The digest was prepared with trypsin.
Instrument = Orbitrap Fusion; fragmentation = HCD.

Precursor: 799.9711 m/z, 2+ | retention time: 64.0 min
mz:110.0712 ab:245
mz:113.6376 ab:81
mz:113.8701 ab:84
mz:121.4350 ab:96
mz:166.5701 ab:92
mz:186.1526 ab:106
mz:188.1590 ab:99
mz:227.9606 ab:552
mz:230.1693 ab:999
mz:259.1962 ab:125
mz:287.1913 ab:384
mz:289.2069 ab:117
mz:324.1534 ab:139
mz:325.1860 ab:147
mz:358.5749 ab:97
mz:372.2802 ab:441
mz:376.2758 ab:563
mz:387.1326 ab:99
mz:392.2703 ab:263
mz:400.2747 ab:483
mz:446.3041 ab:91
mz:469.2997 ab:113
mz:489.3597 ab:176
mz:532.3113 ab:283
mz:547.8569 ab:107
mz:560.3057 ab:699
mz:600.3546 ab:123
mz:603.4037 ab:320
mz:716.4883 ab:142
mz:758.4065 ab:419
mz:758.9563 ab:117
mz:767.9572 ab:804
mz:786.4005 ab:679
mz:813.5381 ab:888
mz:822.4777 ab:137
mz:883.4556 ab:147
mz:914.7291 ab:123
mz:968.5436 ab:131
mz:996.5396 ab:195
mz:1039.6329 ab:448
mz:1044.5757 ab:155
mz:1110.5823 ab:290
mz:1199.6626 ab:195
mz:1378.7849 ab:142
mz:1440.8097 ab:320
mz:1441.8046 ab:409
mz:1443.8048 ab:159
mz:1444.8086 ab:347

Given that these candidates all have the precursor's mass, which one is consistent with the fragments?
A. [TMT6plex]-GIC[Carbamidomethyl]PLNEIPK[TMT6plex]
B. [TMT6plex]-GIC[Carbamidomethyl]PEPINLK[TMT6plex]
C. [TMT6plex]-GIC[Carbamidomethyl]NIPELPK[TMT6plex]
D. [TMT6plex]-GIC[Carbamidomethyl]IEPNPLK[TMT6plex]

Option B.

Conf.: very high, 99%
Marked peaks:
  230.1693 intact tag
  813.5381 y5
  560.3057 b3
  786.4005 b5
  376.2758 y1
  400.2747 b2
  1039.6329 y7
  372.2802 a2
  758.4065 a5
  287.1913 b1
  603.4037 y3
  1110.5823 b8
  532.3113 a3
  1199.6626 y8
  996.5396 b7
  489.3597 y2
  883.4556 b6
  325.1860 internal PIN
  716.4883 y4
  324.1534 internal PEP
  968.5436 a7
  259.1962 a1
  387.1326 internal C[Carbamidomethyl]PE